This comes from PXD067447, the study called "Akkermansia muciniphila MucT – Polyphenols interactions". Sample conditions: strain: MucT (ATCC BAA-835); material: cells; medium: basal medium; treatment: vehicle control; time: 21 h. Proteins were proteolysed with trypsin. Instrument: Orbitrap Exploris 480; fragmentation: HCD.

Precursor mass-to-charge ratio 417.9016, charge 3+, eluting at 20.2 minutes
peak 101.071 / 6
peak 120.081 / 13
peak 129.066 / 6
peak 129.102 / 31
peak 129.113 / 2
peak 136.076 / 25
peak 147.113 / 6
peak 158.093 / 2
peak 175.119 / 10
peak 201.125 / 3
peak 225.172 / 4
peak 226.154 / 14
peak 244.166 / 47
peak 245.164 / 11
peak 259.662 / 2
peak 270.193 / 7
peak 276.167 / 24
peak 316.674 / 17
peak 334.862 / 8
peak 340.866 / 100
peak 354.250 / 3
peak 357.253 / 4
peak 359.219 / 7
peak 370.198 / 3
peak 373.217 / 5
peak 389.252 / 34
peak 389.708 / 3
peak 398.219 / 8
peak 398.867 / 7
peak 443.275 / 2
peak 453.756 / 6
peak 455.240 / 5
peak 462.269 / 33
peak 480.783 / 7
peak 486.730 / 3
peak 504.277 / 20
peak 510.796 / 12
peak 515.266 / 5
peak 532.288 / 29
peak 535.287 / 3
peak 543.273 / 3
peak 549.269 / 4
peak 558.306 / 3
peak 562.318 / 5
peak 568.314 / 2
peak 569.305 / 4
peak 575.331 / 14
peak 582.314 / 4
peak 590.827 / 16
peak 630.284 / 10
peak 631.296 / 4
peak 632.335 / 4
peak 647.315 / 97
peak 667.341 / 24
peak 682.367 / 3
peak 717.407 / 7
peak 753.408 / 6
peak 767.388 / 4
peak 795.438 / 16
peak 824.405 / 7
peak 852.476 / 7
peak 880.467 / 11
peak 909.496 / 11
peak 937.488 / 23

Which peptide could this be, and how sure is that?
AGYGRNYLIPK
Certainty: confident

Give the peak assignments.
101.071  a2
129.066  b2
129.102  y1-H2O
129.113  immonium R
136.076  immonium Y
147.113  y1
226.154  y2-H2O
244.166  y2
357.253  y3
480.783  y8²⁺
562.318  y9²⁺
582.314  y10-NH3²⁺
590.827  y10²⁺
Probable second peptide in the scan: RLFDDPKKYDLTR [z=4] - y1 175.119, b2 270.193, y2 276.167, y3 389.252, y4 504.277, b4 532.288, b5 647.315, y5 667.341, y6 795.438